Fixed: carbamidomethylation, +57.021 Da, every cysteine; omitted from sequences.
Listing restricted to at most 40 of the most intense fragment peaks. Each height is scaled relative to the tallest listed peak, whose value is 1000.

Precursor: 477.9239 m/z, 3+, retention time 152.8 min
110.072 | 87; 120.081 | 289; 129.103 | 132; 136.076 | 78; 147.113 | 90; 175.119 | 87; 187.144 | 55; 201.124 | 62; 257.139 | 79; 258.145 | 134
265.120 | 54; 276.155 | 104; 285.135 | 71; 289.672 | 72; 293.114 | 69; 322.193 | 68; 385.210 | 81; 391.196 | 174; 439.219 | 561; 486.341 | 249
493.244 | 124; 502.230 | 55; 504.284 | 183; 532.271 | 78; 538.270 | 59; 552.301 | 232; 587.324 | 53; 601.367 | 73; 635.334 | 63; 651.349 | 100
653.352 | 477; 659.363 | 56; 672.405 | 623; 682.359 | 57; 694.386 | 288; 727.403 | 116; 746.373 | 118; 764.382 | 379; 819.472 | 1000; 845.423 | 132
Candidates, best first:
#1 FKDIFQTIYEK (confidence 99%)
Chemical formula: C69H102N14O19 | Theoretical neutral mass: 1430.7446 Da | Backbone bonds with an ion: 8 of 10 | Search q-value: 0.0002 | Protein's organism: Toxoplasma gondii | Observed mass: 1430.750 Da
Peak identities: 147.113 y1, 276.155 y2, 439.219 y3, 552.301 y4, 653.352 y5, 391.196 b3, 504.284 b4, 651.349 b5, 129.103 y1-H2O, 258.145 y2-H2O, 635.334 y5-H2O, 764.382 y6-NH3, 265.120 YE-CO internal, 293.114 YE internal, 120.081 Imm-F, 136.076 Imm-Y

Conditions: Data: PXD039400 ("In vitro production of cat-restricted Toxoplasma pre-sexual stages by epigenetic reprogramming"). Organisms in this study: Homo sapiens and Toxoplasma gondii RH. Sample details: strain: RH AP2XII-1 mAID / AP2XI-2 mAID; material: infected human foreskin fibroblast cells; genotype: AP2XII-1 and AP2XI-2 conditional double knockdown (auxin-inducible degron); treatment: indole-3-acetic acid (AP2 depletion); time: 48 h; medium: DMEM with 10% fetal bovine serum. Digestion: trypsin. MS instrument: Q Exactive HF.